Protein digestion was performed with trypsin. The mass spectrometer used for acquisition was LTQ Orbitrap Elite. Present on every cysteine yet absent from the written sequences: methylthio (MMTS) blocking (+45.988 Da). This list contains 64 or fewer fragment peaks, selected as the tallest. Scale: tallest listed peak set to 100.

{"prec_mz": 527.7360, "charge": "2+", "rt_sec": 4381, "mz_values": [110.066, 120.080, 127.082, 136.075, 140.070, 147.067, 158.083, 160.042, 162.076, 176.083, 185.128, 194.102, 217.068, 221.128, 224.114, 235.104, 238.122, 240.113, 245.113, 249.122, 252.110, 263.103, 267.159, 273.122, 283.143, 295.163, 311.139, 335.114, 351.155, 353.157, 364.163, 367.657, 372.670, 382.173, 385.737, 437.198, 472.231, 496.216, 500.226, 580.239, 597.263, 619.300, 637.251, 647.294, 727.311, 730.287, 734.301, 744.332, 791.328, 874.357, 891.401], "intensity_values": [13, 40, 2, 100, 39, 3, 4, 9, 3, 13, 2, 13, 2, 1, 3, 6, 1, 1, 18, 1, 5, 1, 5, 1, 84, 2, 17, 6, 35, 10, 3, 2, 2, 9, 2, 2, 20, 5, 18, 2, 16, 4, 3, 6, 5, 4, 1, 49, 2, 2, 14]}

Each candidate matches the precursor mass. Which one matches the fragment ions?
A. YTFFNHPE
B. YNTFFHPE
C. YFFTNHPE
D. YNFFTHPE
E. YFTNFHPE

Selected: C, YFFTNHPE. Matching the b and y ions to the spectrum gives 4 for A, 3 for B, 8 for C, 3 for D and 6 for E.

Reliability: confident, 99%
Interpreted peaks: Imm-Y at 136.075; a2 at 283.143; y6 at 744.332; Imm-F at 120.080; int(FTNH) at 500.226; y2 at 245.113; b2 at 311.139; y5 at 597.263; y7 at 891.401; int(TNH) at 353.157; y3 at 382.173; y4 at 496.216; y6-NH3 at 727.311; int(NH) at 252.110; int(NH-CO) at 224.114; y3-H2O at 364.163; y7-H2O^2 at 437.198; y5-NH3 at 580.239; y6^2 at 372.670; int(FT) at 249.122; int(FT-CO) at 221.128